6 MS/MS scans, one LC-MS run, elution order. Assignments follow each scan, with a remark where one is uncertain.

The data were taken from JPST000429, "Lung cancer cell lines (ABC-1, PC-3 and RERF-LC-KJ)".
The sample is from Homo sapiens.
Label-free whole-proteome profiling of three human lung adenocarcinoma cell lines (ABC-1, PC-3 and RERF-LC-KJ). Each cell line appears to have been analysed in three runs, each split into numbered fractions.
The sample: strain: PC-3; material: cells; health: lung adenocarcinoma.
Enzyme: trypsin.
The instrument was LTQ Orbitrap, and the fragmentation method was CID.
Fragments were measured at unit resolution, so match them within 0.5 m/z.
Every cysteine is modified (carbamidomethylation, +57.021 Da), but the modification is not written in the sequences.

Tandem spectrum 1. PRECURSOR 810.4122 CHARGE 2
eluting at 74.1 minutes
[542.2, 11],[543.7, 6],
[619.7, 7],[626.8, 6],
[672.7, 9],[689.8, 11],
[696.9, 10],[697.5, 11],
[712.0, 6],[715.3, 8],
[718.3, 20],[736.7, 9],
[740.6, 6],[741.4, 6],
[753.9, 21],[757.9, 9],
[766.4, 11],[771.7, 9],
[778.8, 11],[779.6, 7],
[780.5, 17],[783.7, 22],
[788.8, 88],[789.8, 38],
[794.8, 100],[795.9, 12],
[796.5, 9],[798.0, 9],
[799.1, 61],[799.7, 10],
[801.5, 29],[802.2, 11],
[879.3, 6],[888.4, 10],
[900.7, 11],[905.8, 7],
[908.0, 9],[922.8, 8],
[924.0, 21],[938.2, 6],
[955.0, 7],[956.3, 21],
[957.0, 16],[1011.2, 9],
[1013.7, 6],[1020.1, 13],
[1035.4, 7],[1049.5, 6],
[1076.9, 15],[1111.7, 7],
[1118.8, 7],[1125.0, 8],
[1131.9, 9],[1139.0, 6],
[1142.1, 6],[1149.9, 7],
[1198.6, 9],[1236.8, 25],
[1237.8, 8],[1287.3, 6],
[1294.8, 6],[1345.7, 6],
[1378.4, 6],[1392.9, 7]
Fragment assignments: y10 = 1236.8, y7 = 888.4, y12^2+ = 696.9, y10 iso1 = 1237.8, b7-17 = 715.3, y8 = 1035.4, y12 = 1392.9
Sequence: [+43.0058]-ALGVSNFSHFQIEK
Confidence: long shot, 35%
Not ruled out: nothing close

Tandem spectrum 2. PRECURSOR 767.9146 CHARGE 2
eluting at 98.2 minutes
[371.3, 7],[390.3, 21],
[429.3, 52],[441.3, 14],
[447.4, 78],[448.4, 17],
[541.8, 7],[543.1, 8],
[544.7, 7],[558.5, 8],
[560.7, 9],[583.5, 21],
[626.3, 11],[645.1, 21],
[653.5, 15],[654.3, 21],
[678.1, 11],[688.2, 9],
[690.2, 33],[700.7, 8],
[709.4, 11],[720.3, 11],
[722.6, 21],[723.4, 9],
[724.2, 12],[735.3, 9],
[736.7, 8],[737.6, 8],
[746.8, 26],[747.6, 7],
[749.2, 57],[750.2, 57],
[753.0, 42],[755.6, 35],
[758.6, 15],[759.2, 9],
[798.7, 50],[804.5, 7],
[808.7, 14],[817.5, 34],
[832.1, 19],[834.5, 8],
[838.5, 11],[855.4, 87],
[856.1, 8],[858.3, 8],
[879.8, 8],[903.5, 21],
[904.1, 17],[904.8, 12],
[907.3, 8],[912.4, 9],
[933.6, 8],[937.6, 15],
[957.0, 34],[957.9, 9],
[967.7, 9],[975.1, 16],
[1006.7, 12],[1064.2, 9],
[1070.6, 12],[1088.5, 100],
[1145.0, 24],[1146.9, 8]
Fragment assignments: b10 = 1088.5, y4 = 447.4, b7 = 817.5, b5 = 583.5, b6 = 654.3, y3 = 390.3, y4 iso1 = 448.4, y8^2+ = 441.3, b10-18 = 1070.6, a6 = 626.3, b3 = 371.3
Sequence: [+43.0058]-DIVLVAYSALGSQR
Confidence: very likely, 85%
Not ruled out: nothing close
Precursor error: -0.3 ppm | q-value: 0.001 | Order taken from the database: D1-V3, L4-V5, S8-L10, S12-R14

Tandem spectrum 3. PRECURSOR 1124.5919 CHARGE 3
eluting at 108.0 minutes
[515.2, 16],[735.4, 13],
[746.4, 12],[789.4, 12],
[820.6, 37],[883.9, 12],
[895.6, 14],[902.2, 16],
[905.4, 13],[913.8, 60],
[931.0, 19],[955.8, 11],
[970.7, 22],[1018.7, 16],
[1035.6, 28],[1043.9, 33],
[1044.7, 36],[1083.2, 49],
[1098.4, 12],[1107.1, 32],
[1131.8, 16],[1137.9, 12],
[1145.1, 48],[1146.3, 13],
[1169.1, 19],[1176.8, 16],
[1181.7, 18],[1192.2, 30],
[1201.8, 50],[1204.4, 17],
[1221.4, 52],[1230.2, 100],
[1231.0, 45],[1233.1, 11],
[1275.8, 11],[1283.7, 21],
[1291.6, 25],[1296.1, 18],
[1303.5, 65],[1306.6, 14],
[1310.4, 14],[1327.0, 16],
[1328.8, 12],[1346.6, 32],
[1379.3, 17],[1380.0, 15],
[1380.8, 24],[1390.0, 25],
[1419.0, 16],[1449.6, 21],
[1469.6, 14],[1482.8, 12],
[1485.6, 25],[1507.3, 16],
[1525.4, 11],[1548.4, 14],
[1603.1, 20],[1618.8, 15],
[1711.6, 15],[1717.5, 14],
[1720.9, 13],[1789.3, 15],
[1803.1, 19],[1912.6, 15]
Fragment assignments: y25^2+ = 1230.2, b8 = 913.8, y25-18^2+ = 1221.4, y24^2+ = 1201.8, y23^2+ = 1145.1, y8 = 820.6, y20^2+ = 1044.7, b9 = 970.7, y17 = 1803.1, y18^2+ = 931.0, y17^2+ = 902.2, y30^2+ = 1507.3
Sequence: [+43.0058]-TITDVINIGIGGSDLGPLMVTEALKPYSSGGPR
Confidence: long shot, 35%
Not ruled out: nothing close

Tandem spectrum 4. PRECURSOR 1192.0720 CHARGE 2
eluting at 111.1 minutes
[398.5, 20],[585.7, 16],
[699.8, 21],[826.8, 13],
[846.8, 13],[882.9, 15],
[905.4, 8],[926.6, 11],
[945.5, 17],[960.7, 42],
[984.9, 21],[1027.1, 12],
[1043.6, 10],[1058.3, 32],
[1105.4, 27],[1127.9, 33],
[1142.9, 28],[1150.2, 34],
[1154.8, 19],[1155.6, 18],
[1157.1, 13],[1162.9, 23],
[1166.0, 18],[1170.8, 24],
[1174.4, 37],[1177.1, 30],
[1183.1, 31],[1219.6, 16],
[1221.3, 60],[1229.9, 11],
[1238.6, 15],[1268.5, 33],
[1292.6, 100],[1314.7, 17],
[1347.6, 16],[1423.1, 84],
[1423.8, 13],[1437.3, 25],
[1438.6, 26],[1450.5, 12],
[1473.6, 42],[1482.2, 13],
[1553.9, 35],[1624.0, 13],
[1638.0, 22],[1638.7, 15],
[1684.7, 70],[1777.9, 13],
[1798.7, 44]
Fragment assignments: b11 = 1292.6, b14 = 1684.7, b10 = 1221.3, b15 = 1798.7, y8 = 960.7, y13 = 1553.9, b9 = 1058.3, precursor-18^2+ = 1183.1, y12 = 1438.6, y17^2+ = 984.9, b8 = 945.5, y5 = 585.7, b12 = 1423.8
Sequence: [+43.0058]-GWEVVESDLYAMNFNPIISR
Confidence: very likely, 90%
Not ruled out: nothing close
Precursor error: -0.8 ppm | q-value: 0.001 | Protein: NAD(P)H dehydrogenase [quinone] 1 (NQO1, P15559) | Residues: 34-53 | Order taken from the database: G1-E3, V4-S7, N13-F14, P16-R20

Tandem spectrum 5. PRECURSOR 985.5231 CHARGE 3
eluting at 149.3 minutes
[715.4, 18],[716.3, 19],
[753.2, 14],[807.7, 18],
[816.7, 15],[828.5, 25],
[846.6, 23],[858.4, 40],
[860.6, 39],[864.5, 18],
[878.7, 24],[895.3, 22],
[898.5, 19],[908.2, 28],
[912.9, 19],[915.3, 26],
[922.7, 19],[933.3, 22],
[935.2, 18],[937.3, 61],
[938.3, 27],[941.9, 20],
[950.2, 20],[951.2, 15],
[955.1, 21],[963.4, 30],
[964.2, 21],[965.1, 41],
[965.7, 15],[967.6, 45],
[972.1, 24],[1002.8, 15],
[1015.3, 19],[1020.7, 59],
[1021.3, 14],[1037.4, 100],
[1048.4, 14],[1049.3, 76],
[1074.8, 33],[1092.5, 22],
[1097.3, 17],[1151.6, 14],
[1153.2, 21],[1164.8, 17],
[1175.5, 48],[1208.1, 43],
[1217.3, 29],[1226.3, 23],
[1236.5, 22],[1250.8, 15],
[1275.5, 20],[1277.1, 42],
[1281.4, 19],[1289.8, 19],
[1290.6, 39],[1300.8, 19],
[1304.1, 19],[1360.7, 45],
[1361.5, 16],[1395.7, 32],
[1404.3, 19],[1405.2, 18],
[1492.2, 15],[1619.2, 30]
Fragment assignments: y9 = 1049.3, y19^2+ = 1020.7, b23-18^2+ = 1208.1, b7 = 858.4, b24^2+ = 1290.6, b20^2+ = 1074.8, b26-18^2+ = 1395.7, y17^2+ = 963.4, b23^2+ = 1217.3, b8 = 915.3, b16^2+ = 846.6, y23^2+ = 1236.5, y16^2+ = 912.9, b22-18^2+ = 1151.6
Sequence: [+43.0058]-NVLIFDLGGGTFDVSILTIEDGIFEVK
Confidence: long shot, 35%
Not ruled out: nothing close

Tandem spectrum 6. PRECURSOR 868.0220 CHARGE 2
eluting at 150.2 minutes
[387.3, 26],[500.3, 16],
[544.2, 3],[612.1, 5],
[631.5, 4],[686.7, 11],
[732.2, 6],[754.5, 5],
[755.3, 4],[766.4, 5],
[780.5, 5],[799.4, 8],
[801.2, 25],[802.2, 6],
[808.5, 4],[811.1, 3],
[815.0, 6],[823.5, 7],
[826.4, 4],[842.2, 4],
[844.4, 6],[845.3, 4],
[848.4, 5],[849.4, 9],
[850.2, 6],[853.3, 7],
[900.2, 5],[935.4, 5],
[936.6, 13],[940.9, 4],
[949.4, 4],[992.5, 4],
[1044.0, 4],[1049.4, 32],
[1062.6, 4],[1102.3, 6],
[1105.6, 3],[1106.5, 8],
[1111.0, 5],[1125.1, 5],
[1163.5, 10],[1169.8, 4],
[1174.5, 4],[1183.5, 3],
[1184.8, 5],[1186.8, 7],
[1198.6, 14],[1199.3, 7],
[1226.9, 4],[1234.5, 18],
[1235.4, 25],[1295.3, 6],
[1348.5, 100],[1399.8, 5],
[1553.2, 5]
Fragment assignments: none
Sequence: not identified